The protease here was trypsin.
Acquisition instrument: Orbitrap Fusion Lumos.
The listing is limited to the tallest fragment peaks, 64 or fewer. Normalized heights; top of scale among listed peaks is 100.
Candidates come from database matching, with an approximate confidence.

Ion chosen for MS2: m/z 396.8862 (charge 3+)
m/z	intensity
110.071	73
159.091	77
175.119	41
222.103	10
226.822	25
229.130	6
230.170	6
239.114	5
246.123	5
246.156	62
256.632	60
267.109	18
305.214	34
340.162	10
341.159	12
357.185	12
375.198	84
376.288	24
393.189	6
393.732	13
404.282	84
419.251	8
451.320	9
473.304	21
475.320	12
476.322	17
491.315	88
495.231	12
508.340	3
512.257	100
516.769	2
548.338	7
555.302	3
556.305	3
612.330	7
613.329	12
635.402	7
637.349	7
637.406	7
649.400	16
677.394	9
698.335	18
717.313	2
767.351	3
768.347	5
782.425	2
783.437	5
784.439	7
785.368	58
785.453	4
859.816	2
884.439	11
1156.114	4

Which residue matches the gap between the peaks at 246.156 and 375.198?
The interval measures 129.042 and matches glutamate (E), residue mass 129.043.

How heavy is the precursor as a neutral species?
The neutral mass is 1187.637 Da, from (m/z − 1.00728) × 3.

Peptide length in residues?
It has 7 residues.

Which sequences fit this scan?
(+304.21)-VSWHEAR, 0.99

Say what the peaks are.
y1 175.119
y2 246.156
y3 375.198
y4 512.257
y4^2+ 256.632
y5 698.335
y6 785.368
y6^2+ 393.189
b1 404.282
b2 491.315
b3 677.394
y2-NH3 229.130
y3-H2O 357.185
y4-NH3 495.231
y5-NH3^2+ 341.159
y6-H2O 767.351
y6-NH3 768.347
b2-H2O 473.304
a1 376.288
a3 649.400
HE-CO internal 239.114
HE internal 267.109
imm(H) 110.071
imm(W) 159.091
tag ion 305.214

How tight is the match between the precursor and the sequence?
theoretical_mz=396.8863; error=-0.4 ppm.

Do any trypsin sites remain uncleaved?
None.